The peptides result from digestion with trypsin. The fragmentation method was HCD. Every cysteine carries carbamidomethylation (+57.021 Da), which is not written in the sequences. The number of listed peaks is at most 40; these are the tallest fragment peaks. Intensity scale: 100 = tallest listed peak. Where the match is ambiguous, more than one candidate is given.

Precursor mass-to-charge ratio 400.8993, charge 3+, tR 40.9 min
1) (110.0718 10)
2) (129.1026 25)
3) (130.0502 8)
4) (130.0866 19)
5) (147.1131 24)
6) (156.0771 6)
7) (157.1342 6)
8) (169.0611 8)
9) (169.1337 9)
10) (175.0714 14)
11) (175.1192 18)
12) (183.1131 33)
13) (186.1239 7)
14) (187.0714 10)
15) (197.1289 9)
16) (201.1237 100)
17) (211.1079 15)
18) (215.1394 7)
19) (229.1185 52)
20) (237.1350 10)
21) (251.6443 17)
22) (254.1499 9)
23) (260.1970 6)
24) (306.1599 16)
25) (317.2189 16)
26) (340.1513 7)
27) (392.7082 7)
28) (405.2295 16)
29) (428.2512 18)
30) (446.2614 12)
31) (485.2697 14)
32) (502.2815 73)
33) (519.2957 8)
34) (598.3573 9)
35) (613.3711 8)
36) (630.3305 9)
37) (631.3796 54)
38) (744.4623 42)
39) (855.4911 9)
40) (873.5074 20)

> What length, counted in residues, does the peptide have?
It has 11 residues.

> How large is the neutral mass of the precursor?
1199.676 Da = 3 × (m/z − 1.00728).

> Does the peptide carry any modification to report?
No, there is none to report.

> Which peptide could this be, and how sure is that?
VEVEIGKEGLK
Estimated probability: 0.99
Alternatives: none

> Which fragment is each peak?
- 129.1026: y1-H2O
- 130.0866: y1-NH3
- 147.1131: y1
- 169.0611: EG-H2O internal
- 186.1239: GK internal
- 187.0714: EG internal
- 201.1237: a2
- 211.1079: b2-H2O
- 229.1185: b2
- 260.1970: y2
- 317.2189: y3
- 428.2512: y4-H2O
- 446.2614: y4
- 613.3711: y6-H2O
- 631.3796: y6
- 744.4623: y7
- 855.4911: y8-H2O
- 873.5074: y8

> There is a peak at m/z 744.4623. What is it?
m/z: 744.4623 | Ion: y7 | Description: the last 7 residues (IGKEGLK), charge 1+

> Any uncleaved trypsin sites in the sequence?
The number of missed sites is 1: after K7.

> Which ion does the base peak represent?
You are looking at a2 at m/z 201.1237, which corresponds to the first 2 residues (VE), charge 1+, minus CO.